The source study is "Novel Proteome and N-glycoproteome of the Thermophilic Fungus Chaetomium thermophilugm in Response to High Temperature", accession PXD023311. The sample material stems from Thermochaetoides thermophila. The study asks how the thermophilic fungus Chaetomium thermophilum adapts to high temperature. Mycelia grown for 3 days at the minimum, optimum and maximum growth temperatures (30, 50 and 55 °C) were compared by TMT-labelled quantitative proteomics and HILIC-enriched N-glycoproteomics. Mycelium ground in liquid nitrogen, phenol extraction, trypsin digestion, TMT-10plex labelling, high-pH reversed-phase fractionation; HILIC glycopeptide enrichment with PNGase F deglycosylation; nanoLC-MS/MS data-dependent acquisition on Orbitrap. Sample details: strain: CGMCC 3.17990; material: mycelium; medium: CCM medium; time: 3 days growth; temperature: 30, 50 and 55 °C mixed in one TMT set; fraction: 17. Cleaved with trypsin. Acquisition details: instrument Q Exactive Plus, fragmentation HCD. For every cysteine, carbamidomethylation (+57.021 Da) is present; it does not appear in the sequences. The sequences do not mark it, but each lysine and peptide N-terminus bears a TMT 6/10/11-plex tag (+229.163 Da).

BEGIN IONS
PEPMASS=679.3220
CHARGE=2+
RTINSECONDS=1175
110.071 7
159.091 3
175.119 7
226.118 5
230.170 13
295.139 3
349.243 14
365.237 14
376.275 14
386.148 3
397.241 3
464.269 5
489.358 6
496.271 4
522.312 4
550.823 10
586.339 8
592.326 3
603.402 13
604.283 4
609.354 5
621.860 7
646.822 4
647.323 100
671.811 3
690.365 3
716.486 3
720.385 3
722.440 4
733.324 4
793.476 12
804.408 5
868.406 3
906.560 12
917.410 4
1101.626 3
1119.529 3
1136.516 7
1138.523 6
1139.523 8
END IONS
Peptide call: FM(ox)TENWER
Conf.: 90%
Mods: oxidation on M2
Molecular formula: C57[13C]4H89N14[15N]O18S
Monoisotopic mass: 1356.6335 Da
Explained intensity: 49%
Bonds covered: 4 of 7
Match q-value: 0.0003
Organism: Chaetomium thermophilum
Measured neutral mass: 1356.629 Da
Peak identities: 159.091 -> Imm-W, 175.119 -> y1, 230.170 -> tag ion, 349.243 -> a1, 496.271 -> a2, 604.283 -> y4, 647.323 -> precursor-CH4SO²⁺, 690.365 -> b4-CH4SO, 733.324 -> y5, 804.408 -> b5-CH4SO, 868.406 -> b5, 917.410 -> y7-CH4SO, 1119.529 -> b7-CH4SO